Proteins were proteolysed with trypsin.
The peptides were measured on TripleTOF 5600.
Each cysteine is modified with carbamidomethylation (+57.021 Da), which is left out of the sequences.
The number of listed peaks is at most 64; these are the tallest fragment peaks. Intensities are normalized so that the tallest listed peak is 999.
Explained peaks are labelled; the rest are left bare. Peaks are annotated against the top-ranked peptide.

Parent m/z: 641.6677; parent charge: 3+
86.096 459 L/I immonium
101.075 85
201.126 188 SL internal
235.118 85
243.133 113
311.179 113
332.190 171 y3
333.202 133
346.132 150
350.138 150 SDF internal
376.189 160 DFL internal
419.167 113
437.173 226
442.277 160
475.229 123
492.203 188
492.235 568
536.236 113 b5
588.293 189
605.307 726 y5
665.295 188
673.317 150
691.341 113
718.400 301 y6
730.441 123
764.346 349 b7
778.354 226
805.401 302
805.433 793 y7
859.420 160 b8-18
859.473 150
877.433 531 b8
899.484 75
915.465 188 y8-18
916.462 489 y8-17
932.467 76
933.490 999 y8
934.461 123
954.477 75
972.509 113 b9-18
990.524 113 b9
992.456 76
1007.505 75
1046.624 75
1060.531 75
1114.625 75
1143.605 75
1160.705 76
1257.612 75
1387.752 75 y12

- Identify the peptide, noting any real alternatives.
  VSSDFLDLIQSLLCGQK (99%)

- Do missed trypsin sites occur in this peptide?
  None were missed.